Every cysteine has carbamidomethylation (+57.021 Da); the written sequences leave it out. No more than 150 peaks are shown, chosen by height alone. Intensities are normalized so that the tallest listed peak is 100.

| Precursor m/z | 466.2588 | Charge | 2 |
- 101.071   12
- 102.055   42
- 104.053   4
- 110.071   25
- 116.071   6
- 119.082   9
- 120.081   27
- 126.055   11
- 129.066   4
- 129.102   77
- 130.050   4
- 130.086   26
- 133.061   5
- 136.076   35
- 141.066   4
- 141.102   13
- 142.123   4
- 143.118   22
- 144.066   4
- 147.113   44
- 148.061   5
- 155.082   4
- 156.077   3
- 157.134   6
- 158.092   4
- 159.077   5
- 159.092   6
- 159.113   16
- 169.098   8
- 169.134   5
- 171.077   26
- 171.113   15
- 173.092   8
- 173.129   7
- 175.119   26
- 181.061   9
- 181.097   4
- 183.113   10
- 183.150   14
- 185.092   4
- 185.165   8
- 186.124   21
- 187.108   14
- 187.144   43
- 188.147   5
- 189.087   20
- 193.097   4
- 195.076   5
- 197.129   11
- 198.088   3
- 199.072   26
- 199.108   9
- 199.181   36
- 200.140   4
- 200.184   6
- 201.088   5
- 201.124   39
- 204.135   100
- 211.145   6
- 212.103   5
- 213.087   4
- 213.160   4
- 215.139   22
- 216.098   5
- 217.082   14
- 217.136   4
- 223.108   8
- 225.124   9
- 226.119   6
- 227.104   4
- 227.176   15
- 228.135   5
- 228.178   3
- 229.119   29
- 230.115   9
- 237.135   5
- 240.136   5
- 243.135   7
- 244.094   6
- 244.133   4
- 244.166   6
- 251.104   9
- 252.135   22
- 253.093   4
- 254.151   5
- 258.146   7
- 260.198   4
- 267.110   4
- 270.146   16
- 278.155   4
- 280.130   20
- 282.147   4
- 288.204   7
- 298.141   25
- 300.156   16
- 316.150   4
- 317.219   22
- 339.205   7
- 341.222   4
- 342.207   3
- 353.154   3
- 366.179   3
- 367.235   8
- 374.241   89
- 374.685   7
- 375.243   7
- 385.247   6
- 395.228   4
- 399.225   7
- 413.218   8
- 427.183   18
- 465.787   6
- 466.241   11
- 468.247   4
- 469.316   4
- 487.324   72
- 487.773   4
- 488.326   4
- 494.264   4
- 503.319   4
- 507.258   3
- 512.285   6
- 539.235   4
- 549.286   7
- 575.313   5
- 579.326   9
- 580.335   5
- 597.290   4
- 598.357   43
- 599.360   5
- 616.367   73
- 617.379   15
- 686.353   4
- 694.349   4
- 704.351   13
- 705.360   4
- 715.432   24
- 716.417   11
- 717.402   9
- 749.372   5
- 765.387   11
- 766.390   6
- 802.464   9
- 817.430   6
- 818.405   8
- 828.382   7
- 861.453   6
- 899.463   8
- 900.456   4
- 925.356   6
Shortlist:
1. ESVELGIGK, probability 99%
Monoisotopic mass: 930.5022 Da
Mass error: +0.9 ppm
Backbone bonds with an ion: 8 of 8
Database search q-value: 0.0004
Order not fixed by the main ion series: none
Identified fragments: y1 (147.113) | y2 (204.135) | y3 (317.219) | y4 (374.241) | y5 (487.324) | y5(2+) (244.166) | y6 (616.367) | y7 (715.432) | y8 (802.464) | b2 (217.082) | b3 (316.150) | y1-H2O (129.102) | y1-NH3 (130.086) | y2-H2O (186.124) | y2-NH3 (187.108) | y6-H2O (598.357) | b2-H2O (199.072) | b3-H2O (298.141) | b4-H2O (427.183) | b6-H2O (597.290) | a1 (102.055) | a2 (189.087) | int. GIG (228.135) | int. ELG-H2O (282.147) | int. ELG (300.156) | int. LGIG (341.222) | int. VELG (399.225) | y4+i (375.243) | y5+i (488.326) | y6-H2O+i (599.360)

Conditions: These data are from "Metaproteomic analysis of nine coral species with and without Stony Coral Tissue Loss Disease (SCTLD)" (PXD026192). Coral skeleton with tissue was lysed in 5% SDS by brushing and tip sonication, then reduced (DTT), alkylated (CAA) and trypsin-digested on micro S-traps; label-free bottom-up LC-MS/MS on an Orbitrap Fusion Lumos. The sample: organism: Meandrina meandrites; material: coral nubbin (tissue with skeleton). Protein cleavage by trypsin. Analysis was carried out on Orbitrap Fusion Lumos.